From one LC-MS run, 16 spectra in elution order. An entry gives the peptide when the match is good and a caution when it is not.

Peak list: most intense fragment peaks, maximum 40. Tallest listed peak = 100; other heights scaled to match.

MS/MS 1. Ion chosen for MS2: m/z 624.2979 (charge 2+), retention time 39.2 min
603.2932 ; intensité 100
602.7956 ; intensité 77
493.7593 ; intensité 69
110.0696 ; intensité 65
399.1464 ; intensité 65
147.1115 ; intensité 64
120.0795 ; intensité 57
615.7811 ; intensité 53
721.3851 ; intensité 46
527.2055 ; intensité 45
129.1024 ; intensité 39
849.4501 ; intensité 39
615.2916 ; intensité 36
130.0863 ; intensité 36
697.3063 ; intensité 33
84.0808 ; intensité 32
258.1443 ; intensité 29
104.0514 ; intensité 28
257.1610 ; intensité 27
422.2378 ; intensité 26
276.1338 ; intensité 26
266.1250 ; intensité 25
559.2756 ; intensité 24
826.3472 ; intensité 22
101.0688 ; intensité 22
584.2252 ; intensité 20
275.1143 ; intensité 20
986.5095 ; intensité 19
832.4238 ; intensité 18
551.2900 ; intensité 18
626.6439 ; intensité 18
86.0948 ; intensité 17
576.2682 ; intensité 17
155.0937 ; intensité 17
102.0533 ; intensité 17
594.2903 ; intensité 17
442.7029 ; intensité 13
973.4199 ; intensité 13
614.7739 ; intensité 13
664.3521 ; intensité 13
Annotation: y1 +K at 147.1115, y3 +FQ at 422.2378, y4 +E at 551.2900, y6 +GI at 721.3851, y7 +Q at 849.4501, y8 +H at 986.5095, y8 2+ at 493.7593, y9 2+ +M at 559.2756, b3 +(carb)-SMH at 399.1464, b4 +Q at 527.2055, b5 +G at 584.2252, b6 +I at 697.3063, b7 +E at 826.3472, b8 +F at 973.4199, y1-H2O at 129.1024, y1-NH3 at 130.0863, y2-H2O at 257.1610, y2-NH3 at 258.1443, y7-NH3 at 832.4238, p-H2O 2+ at 615.2916, p-NH3 2+ at 615.7811, int HQ at 266.1250, int FQ at 276.1338, K-NH3 immonium at 84.0808, L/I immonium at 86.0948, M immonium at 104.0514, H immonium at 110.0696, F immonium at 120.0795
Putative peptide: (carb)-SMHQGIEFQK
Certainty: good
Explained intensity: 74%; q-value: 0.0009; Protein: PHA granule-associated protein PhaP (phaP, I3R9Z2); Protein's organism: Haloferax mediterranei; Observed mass: 1246.581 Da

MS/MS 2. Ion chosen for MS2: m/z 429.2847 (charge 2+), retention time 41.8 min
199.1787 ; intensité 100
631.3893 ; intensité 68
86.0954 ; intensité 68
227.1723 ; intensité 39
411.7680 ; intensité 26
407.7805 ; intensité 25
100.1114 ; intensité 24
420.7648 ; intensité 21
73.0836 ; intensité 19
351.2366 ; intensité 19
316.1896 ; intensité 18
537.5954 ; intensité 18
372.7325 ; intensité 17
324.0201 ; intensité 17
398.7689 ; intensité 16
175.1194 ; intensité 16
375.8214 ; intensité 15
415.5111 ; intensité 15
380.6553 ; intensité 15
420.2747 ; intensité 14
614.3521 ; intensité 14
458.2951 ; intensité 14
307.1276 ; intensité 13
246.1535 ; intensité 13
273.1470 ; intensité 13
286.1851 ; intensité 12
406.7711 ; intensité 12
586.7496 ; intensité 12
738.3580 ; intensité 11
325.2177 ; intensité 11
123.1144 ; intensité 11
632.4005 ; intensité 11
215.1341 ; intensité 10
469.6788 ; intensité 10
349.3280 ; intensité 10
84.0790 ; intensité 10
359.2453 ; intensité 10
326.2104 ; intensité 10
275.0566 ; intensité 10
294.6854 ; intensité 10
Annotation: y1 +R at 175.1194, y2 +A at 246.1535, y3 +L at 359.2453, y5 +TK(carb) at 631.3893, y6 2+ +L at 372.7325, b2 +LL at 227.1723, y5-NH3 at 614.3521, a2 at 199.1787, p-H2O 2+ at 420.2747, p-NH3 2+ at 420.7648, L/I immonium at 86.0954
Putative peptide: LLTK(carb)LAR
Certainty: good
Explained intensity: 48%; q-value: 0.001; Protein: Short chain fatty acids transporter (atoE, I3R0K8); Protein's organism: Haloferax mediterranei; Observed mass: 856.555 Da

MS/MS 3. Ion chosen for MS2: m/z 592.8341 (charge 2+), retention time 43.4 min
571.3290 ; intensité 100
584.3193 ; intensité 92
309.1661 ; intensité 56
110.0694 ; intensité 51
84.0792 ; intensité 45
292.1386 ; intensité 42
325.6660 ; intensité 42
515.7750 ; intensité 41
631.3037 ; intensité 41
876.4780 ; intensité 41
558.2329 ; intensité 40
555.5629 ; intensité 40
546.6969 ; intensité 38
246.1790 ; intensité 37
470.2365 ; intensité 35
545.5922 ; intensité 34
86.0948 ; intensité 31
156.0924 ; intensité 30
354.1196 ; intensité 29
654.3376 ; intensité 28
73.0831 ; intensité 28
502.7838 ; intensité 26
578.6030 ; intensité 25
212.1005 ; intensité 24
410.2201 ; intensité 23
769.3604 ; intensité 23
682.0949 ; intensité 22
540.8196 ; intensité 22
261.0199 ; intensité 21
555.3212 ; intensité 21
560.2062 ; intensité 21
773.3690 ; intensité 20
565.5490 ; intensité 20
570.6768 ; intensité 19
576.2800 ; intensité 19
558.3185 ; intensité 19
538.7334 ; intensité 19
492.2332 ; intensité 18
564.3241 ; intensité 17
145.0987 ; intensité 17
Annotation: y2 +VK at 246.1790, y8 at 876.4780, b2 +HK(carb) at 309.1661, b3 +T at 410.2201, b5 +ML at 654.3376, b6 +D at 769.3604, b8 2+ +VA at 470.2365, y9-NH3 2+ at 515.7750, b2-NH3 at 292.1386, p-NH3 2+ at 584.3193, K-NH3 immonium at 84.0792, L/I immonium at 86.0948, H immonium at 110.0694
Putative peptide: HK(carb)TMLDVAVK
Certainty: fair
Also possible: (carb)-HKTMLDVAVK [speculative]
The peaks do not settle the modification site.
Protein: Alkylhydroperoxidase (HFX_1239, I3R3Z2); Protein's organism: Haloferax mediterranei; Observed mass: 1183.654 Da

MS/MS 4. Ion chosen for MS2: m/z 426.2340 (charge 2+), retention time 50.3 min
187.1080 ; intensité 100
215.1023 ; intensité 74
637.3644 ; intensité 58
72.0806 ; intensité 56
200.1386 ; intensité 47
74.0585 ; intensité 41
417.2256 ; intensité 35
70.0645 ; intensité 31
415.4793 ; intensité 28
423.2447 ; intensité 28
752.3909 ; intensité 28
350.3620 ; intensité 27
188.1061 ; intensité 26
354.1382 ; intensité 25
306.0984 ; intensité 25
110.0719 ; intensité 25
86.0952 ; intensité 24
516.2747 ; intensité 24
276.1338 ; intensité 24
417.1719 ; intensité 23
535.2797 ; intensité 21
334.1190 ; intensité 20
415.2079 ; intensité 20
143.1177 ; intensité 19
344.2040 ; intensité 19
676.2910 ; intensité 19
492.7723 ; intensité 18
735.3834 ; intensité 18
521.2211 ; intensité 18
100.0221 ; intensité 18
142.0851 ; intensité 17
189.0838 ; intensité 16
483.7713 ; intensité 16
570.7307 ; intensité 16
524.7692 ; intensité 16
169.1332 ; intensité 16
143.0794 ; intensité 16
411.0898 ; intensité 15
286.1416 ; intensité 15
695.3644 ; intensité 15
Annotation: no ion series assigned
Putative peptide: unidentified
Observed mass: 850.453 Da

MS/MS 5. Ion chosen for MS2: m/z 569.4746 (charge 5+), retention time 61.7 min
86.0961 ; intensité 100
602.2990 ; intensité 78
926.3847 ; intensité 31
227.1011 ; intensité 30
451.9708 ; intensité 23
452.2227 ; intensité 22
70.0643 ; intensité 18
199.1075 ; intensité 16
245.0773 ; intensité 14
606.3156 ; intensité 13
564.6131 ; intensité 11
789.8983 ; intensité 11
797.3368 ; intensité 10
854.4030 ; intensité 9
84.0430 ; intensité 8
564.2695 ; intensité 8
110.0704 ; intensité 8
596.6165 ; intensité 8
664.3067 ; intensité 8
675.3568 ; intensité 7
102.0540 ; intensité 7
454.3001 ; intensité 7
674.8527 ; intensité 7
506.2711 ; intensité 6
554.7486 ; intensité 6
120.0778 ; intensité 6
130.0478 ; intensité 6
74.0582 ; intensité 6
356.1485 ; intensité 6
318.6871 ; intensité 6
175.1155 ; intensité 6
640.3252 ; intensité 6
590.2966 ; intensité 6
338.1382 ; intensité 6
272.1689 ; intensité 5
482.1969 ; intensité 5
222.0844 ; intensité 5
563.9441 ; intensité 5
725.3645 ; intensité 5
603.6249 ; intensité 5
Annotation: y1 +R at 175.1155, y2 +P at 272.1689, y5 2+ +AHR at 318.6871, y8 2+ +VFE at 506.2711, y10 2+ +AE at 606.3156, y11 2+ +H at 674.8527, y12 2+ +T at 725.3645, y13 2+ +E at 789.8983, y14 2+ +E at 854.4030, y15 3+ +P at 602.2990, b4 at 482.1969, b7 +SLD at 797.3368, b8 +E at 926.3847, b6-H2O at 664.3067, int PE-CO at 199.1075, int PE at 227.1011, int DE at 245.0773, P immonium at 70.0643, T immonium at 74.0582, E-H2O immonium at 84.0430, L/I immonium at 86.0961, E immonium at 102.0540, H immonium at 110.0704, F immonium at 120.0778, y11 2+ 13C at 675.3568
Putative peptide: (carb)-AEHTSLDELPEETHAEVFEAHRPR
Certainty: fair
Observed mass: 2842.337 Da

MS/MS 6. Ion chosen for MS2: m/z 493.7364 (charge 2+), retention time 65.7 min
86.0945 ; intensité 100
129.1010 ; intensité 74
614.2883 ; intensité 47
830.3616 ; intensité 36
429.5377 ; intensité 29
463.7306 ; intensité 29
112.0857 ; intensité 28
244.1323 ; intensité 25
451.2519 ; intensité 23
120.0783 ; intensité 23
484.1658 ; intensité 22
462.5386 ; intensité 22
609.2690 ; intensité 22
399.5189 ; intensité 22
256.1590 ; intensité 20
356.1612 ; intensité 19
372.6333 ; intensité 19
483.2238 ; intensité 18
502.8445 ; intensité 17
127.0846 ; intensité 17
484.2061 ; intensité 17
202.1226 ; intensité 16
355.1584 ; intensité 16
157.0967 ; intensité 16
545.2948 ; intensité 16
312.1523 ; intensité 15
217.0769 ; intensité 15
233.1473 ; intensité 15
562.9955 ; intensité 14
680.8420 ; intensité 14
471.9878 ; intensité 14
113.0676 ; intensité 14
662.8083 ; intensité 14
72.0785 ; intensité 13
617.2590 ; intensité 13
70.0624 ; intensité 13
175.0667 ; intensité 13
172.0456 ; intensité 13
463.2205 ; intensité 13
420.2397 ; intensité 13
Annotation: y4 at 614.2883, y6 +SE at 830.3616, b1 +(carb)-L at 157.0967, b2 +S at 244.1323, b3-H2O at 355.1584, a1 at 129.1010, L/I immonium at 86.0945, R-NH3 immonium at 112.0857, F immonium at 120.0783
Putative peptide: (carb)-LSEFYER
Certainty: fair
Observed mass: 985.458 Da

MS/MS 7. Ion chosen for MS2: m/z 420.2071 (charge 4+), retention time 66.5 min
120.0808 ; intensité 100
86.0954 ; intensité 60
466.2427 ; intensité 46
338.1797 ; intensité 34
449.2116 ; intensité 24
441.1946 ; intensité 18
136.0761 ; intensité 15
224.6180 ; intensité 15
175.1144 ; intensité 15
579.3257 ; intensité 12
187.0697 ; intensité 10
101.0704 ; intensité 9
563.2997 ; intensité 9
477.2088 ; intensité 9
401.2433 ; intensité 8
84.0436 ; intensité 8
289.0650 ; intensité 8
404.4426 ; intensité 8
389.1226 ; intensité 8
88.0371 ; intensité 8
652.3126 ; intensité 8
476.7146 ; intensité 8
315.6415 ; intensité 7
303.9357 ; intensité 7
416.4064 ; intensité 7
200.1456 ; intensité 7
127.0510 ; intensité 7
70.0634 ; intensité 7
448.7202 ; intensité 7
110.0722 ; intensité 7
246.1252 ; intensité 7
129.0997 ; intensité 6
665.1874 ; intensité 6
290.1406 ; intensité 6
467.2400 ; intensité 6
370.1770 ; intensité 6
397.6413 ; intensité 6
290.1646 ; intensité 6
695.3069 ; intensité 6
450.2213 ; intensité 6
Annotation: y2 +YR at 338.1797, y3 +Q at 466.2427, y4 +L at 579.3257, y4 2+ at 290.1646, b6 at 695.3069, b8 2+ +AD at 441.1946, b9 2+ +A at 476.7146, y3-NH3 at 449.2116, int AD at 187.0697, Q-NH3 immonium at 84.0436, L/I immonium at 86.0954, Q immonium at 101.0704, H immonium at 110.0722, F immonium at 120.0808, Y immonium at 136.0761
Putative peptide: (carb)-DGHKDVADAFLQYR
Certainty: speculative
Also possible: DGHK(carb)DVADAFLQYR [speculative]
The peaks do not settle the modification site.
Observed mass: 1676.799 Da

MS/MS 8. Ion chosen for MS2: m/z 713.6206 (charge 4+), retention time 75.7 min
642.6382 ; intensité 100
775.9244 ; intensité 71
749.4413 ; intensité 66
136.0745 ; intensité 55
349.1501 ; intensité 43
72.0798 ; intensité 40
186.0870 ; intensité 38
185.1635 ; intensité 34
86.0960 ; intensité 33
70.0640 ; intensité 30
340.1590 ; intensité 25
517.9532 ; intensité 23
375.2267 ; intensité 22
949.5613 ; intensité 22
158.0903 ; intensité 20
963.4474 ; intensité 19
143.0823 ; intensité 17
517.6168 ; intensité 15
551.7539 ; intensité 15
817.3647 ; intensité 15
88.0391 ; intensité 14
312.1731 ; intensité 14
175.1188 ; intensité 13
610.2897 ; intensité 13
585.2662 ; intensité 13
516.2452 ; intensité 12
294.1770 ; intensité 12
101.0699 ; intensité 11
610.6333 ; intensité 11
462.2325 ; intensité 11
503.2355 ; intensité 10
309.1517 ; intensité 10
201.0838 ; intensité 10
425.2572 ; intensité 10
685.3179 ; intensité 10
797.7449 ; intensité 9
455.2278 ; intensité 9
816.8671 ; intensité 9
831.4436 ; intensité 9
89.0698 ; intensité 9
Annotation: y1 +R at 175.1188, y2 +H at 312.1731, y3 +I at 425.2572, y6 +PLN at 749.4413, y6 2+ at 375.2267, y8 +TV at 949.5613, y14 2+ at 775.9244, y14 3+ at 517.6168, b2 +NA at 186.0870, b3 +Y at 349.1501, b4 +L at 462.2325, b9 2+ at 516.2452, b10 2+ +A at 551.7539, y15-NH3 2+ at 831.4436, a2 at 158.0903, int AA at 143.0823, int PAGN at 340.1590, int GPK(carb)E at 455.2278, P immonium at 70.0640, V immonium at 72.0798, L/I immonium at 86.0960, D immonium at 88.0391, Q immonium at 101.0699, Y immonium at 136.0745, y14 3+ 13C at 517.9532
Putative peptide: NAYLDGPK(carb)EAAQPAGNYVTVPLNIHR
Certainty: speculative
Observed mass: 2850.453 Da

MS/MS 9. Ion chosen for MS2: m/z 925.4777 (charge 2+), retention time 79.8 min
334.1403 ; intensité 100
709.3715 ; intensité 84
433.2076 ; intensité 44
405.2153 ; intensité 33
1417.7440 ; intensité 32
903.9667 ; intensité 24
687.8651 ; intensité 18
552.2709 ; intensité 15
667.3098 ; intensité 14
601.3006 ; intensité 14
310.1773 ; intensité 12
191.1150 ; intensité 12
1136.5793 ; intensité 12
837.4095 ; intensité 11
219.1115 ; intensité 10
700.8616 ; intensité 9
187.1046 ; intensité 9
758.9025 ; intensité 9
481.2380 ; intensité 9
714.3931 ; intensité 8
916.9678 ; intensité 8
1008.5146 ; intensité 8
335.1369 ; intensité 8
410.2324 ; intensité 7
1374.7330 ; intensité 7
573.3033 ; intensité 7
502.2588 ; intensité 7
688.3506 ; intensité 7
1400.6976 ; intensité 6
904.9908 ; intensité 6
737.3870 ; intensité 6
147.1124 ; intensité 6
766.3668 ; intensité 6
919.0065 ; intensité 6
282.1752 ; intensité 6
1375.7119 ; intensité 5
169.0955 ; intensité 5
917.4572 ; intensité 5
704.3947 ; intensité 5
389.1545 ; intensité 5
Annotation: y1 +K at 147.1124, y2 +Y at 310.1773, y4 +GN at 481.2380, y5 +A at 552.2709, y6 +D at 667.3098, y7 +V at 766.3668, y8 +A at 837.4095, y9 +K(carb) at 1008.5146, y10 +Q at 1136.5793, y13 +PAI at 1417.7440, y13 2+ at 709.3715, y14 2+ +V at 758.9025, b2 +AF at 219.1115, b3 +D at 334.1403, b4 +V at 433.2076, b6 +PA at 601.3006, b7 +I at 714.3931, y13-NH3 at 1400.6976, y13-NH3 2+ at 700.8616, a2 at 191.1150, a4 at 405.2153, a6 at 573.3033, p-NH3 2+ at 916.9678, int PA at 169.0955, int GNY at 335.1369
Putative peptide: AFDVPAIQK(carb)AVDAGNYK
Certainty: good
Explained intensity: 80%; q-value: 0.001; Protein: Nitrous-oxide reductase (nosZ, I3R9L6); Protein's organism: Haloferax mediterranei; Observed mass: 1848.941 Da

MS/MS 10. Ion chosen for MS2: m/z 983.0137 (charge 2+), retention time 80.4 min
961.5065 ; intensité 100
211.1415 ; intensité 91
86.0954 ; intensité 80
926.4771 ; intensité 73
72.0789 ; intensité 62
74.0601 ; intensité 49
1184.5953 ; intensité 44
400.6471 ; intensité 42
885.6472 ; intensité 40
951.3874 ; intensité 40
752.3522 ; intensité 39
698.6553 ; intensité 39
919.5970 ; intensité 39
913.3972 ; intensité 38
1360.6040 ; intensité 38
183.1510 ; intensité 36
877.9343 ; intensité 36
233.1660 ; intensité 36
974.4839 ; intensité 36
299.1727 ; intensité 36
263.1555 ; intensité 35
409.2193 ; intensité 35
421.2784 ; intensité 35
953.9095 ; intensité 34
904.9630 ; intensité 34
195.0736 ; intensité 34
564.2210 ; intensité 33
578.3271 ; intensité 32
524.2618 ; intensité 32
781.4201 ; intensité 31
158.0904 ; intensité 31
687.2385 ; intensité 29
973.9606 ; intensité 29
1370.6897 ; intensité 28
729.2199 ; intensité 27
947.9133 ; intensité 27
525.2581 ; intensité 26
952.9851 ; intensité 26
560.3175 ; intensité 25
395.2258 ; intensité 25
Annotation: y10 at 1184.5953, y11 +W at 1370.6897, y15 2+ at 877.9343, y16 2+ +P at 926.4771, b2 +LP at 211.1415, b4 +PI at 421.2784, b7 +SSW at 781.4201, y1-NH3 at 158.0904, a2 at 183.1510, p-NH3 2+ at 974.4839, int PPIS at 395.2258, V immonium at 72.0789, L/I immonium at 86.0954
Putative peptide: LPPISSWPDNVNLDK(carb)AR
Certainty: speculative
Observed mass: 1964.013 Da

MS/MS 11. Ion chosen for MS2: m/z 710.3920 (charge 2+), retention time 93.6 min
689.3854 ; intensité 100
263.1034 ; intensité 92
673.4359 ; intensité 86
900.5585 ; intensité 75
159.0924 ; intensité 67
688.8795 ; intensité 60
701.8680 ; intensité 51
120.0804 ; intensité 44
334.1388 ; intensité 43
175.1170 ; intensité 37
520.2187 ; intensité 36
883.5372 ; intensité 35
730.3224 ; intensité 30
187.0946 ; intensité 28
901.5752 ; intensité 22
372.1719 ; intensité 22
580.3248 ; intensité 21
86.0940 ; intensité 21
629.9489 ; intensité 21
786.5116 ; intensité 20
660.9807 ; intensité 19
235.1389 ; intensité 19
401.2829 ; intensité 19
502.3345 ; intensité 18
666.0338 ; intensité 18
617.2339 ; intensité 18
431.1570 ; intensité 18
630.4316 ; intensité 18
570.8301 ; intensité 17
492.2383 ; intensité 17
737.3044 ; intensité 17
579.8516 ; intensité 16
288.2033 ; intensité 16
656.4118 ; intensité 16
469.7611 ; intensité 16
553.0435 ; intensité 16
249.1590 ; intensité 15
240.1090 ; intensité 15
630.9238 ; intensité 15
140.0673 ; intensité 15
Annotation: y1 +R at 175.1170, y2 +I at 288.2033, y3 +I at 401.2829, y4 +T at 502.3345, y5 +K(carb) at 673.4359, y6 +I at 786.5116, y7 +N at 900.5585, b2 +FD at 263.1034, b3 +A at 334.1388, b4 +W at 520.2187, y5-NH3 at 656.4118, y7-NH3 at 883.5372, y9-NH3 2+ at 570.8301, b5-NH3 at 617.2339, b6-NH3 at 730.3224, p-NH3 2+ at 701.8680, L/I immonium at 86.0940, F immonium at 120.0804, W immonium at 159.0924
Putative peptide: FDAWNIK(carb)TIIR
Certainty: good
Explained intensity: 59%; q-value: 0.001; Protein: A-type ATP synthase subunit C (atpC, I3R1C9); Protein's organism: Haloferax mediterranei; Observed mass: 1418.769 Da

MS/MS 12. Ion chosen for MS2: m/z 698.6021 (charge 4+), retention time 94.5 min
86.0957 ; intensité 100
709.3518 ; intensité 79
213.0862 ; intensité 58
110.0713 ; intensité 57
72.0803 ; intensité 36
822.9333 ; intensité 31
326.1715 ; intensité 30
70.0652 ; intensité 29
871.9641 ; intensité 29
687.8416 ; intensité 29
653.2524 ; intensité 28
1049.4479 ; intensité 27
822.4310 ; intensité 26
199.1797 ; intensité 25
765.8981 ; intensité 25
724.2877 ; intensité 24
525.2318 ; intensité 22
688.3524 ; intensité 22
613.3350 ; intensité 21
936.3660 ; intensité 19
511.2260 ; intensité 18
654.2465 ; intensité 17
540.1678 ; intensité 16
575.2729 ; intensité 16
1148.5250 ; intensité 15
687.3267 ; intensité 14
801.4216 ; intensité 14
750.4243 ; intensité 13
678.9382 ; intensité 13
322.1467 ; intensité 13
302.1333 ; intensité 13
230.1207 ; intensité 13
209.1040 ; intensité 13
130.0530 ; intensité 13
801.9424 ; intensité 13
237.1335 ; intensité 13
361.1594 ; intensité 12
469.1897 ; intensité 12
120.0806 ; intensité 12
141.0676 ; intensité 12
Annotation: y6 at 750.4243, y12 2+ at 709.3518, y13 2+ +I at 765.8981, y14 2+ +I at 822.4310, y15 2+ +V at 871.9641, b5 at 540.1678, b6 +I at 653.2524, b7 +A at 724.2877, b9 +PD at 936.3660, b10 +L at 1049.4479, b10 2+ at 525.2318, b11 +V at 1148.5250, b13 2+ +II at 687.8416, int PD at 213.0862, int PDL at 326.1715, P immonium at 70.0652, V immonium at 72.0803, L/I immonium at 86.0957, H immonium at 110.0713, F immonium at 120.0806, y14 2+ 13C at 822.9333
Putative peptide: GDHDDIAPDLVIIPNHGFDLK(carb)SGFR
Certainty: speculative
Observed mass: 2790.379 Da

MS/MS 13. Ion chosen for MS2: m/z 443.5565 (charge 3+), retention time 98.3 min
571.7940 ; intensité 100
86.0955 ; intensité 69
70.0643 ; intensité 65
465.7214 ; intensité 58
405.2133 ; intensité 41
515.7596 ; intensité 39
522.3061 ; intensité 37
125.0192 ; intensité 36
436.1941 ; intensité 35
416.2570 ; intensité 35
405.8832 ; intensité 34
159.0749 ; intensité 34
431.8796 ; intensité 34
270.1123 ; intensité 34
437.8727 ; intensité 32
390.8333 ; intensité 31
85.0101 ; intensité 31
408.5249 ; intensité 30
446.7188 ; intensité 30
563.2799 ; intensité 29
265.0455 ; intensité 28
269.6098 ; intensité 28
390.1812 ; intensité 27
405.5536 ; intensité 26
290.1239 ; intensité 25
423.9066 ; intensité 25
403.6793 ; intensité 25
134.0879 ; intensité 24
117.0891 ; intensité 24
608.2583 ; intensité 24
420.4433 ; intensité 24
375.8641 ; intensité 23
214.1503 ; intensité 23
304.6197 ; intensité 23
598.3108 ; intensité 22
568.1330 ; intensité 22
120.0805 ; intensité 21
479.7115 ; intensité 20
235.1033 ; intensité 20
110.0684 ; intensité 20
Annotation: no ion series assigned
Putative peptide: none found
Observed mass: 1327.648 Da

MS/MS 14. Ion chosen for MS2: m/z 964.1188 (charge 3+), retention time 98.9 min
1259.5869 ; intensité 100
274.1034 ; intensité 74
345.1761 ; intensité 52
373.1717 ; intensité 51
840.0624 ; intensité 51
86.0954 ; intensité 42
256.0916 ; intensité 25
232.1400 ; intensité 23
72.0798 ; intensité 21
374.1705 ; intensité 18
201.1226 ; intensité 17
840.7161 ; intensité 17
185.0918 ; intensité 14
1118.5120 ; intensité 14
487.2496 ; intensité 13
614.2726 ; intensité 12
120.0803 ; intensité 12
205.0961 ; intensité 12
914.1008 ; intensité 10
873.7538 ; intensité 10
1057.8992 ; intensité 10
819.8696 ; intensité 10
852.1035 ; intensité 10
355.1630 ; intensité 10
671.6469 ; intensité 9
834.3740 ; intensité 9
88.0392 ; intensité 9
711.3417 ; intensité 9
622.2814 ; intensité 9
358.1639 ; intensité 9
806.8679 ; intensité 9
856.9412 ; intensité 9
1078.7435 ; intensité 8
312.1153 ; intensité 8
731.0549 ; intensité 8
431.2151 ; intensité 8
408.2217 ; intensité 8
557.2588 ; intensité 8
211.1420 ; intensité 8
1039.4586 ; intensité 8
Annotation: y2 +GR at 232.1400, y22 2+ at 1259.5869, b3 +ASD at 274.1034, b4 +V at 373.1717, b6 +PS at 557.2588, b3-H2O at 256.0916, b4-H2O at 355.1630, a4 at 345.1761, int PS at 185.0918, V immonium at 72.0798, L/I immonium at 86.0954, D immonium at 88.0392
Putative peptide: ASDVPSVNTDADRPEWMLLMLDSN(deam)GR
Certainty: tentative
Observed mass: 2889.335 Da

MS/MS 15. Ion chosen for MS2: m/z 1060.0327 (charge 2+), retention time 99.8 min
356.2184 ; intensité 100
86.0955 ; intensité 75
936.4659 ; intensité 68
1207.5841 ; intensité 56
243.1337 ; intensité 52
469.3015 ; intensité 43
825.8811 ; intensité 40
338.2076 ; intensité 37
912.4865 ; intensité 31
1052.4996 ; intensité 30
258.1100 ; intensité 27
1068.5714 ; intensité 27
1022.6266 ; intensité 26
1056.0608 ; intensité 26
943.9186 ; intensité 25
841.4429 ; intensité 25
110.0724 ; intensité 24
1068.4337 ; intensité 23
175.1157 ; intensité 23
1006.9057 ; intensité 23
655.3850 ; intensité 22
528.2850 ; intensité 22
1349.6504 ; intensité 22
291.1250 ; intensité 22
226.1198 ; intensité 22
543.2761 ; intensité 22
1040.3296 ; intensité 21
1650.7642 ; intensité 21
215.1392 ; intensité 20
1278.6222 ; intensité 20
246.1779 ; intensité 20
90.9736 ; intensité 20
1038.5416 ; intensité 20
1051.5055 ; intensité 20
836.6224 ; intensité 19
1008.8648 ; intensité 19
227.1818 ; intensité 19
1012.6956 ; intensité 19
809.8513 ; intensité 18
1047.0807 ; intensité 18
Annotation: y1 +R at 175.1157, y7 at 936.4659, y8 +D at 1051.5055, y10 +GV at 1207.5841, y11 +A at 1278.6222, y12 +A at 1349.6504, y14 +WD at 1650.7642, y14 2+ at 825.8811, b2 +EL at 243.1337, b3 +L at 356.2184, b4 +I at 469.3015, b5 +W at 655.3850, b7 +DA at 841.4429, b8 +A at 912.4865, b10 +GV at 1068.5714, b3-H2O at 338.2076, a2 at 215.1392, int DAA at 258.1100, int LIWD at 528.2850, L/I immonium at 86.0955
Putative peptide: ELLIWDAAGVDPSGK(carb)WYR
Certainty: fair
Observed mass: 2118.051 Da

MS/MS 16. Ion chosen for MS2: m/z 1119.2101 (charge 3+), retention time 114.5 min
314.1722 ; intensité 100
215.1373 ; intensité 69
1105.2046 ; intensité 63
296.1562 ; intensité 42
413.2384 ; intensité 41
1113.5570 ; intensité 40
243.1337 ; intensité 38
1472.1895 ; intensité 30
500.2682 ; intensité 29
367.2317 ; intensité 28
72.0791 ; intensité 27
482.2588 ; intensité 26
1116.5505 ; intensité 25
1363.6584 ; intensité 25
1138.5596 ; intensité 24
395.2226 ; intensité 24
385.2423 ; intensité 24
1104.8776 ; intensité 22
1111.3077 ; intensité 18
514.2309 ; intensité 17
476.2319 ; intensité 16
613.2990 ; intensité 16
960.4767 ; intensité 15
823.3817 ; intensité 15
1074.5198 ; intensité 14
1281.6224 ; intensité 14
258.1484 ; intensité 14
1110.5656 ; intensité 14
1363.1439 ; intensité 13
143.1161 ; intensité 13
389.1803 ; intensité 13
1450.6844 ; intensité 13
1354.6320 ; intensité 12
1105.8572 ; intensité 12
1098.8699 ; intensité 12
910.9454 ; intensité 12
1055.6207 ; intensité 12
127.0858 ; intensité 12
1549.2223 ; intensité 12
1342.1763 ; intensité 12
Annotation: y4 at 476.2319, y7 +FEA at 823.3817, y18 2+ at 910.9454, y19 2+ +V at 960.4767, y21 2+ +DI at 1074.5198, y23 2+ +GA at 1138.5596, y25 2+ +DK(carb) at 1281.6224, y26 2+ +Y at 1363.1439, y28 2+ +SM at 1472.1895, b2 +EI at 243.1337, b3 +A at 314.1722, b4 +V at 413.2384, b5 +S at 500.2682, y2-H2O at 258.1484, y26-NH3 2+ at 1354.6320, b3-H2O at 296.1562, b4-H2O at 395.2226, b5-H2O at 482.2588, b6-H2O at 613.2990, a2 at 215.1373, a4 at 385.2423, V immonium at 72.0791
Putative peptide: EIAVSMYDK(carb)GADIVYHAAGATGLGVFEAAEEK
Certainty: tentative
Observed mass: 3354.608 Da

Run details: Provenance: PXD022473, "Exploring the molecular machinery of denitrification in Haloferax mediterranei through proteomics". The sample was prepared from Haloferax mediterranei ATCC 33500. Conditions of this sample: strain: R-4 (ATCC 33500); material: membrane fraction (detergent micelles); genotype: wild type; treatment: anaerobic with 50 mM nitrate (denitrifying); time: 6 days anaerobic incubation; medium: 20% salt water with 0.5% yeast extract; extract: Triton X-100 solubilised membrane proteins; method: reversed-phase peptide LC, positive ESI QTOF, Auto MS/MS. Digestion enzyme: trypsin. Fragmented using CID.